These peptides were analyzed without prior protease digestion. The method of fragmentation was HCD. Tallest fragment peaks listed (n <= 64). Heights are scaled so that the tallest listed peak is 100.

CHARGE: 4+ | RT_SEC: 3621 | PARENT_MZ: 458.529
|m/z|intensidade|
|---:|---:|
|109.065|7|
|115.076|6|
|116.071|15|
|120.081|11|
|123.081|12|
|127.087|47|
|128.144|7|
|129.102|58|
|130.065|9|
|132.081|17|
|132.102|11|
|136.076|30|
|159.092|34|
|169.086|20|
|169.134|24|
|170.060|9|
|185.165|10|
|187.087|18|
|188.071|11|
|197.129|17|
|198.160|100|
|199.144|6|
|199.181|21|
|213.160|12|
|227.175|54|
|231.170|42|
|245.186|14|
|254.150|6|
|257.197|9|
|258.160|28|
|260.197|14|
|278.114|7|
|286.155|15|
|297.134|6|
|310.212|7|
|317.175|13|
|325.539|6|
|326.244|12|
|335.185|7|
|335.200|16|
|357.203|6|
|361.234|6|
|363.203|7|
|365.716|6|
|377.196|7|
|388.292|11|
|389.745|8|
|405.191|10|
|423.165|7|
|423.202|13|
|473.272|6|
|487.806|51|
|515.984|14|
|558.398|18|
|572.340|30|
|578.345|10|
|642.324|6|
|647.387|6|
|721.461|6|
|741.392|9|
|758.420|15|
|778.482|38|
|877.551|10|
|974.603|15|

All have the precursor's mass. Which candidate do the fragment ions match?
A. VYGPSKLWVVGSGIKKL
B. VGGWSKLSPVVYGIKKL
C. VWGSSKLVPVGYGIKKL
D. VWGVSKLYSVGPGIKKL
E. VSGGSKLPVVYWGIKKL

Choice C, VWGSSKLVPVGYGIKKL. b and y ion matches: 4 for A, 6 for B, 15 for C, 6 for D and 4 for E.

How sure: very high
Interpreted peaks:
* 487.806 = y9^2
* 778.482 = y7
* 159.092 = W immonium
* 136.076 = Y immonium
* 258.160 = a2
* 558.398 = y5
* 758.420 = b7
* 286.155 = b2
* 974.603 = y9
* 260.197 = y2
* 515.984 = y15^3
* 132.102 = y1
* 388.292 = y3
* 877.551 = y8
* 741.392 = b7-NH3
* 389.745 = y7^2
* 310.212 = int. LVP
* 278.114 = int. GYG
* 361.234 = y6^2
* 325.539 = y9^3
* 721.461 = y6
* 254.150 = int. PVG